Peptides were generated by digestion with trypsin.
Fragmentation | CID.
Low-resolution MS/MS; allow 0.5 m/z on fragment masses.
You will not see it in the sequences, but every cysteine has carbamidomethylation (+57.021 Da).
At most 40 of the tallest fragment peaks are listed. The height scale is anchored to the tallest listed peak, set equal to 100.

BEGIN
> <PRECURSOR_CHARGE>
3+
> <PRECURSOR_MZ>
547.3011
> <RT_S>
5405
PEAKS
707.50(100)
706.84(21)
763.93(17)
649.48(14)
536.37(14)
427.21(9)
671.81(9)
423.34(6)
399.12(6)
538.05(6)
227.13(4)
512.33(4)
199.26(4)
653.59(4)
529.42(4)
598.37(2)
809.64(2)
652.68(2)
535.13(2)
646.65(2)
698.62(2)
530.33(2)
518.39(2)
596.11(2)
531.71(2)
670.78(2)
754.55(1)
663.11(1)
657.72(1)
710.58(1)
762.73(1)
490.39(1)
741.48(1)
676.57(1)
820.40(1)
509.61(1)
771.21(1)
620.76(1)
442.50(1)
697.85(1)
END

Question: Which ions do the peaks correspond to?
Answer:
- y10 2+, 598.37
- y11 2+, 671.81
- y13 2+, 763.93
- b2, 227.13
- b4-H2O, 427.21
- a2, 199.26
- y6 or y12 2+, 707.50

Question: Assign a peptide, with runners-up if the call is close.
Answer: ILAFDPYLTDEK[Label:13C(6)15N(2)]AK[Label:13C(6)15N(2)] - 95%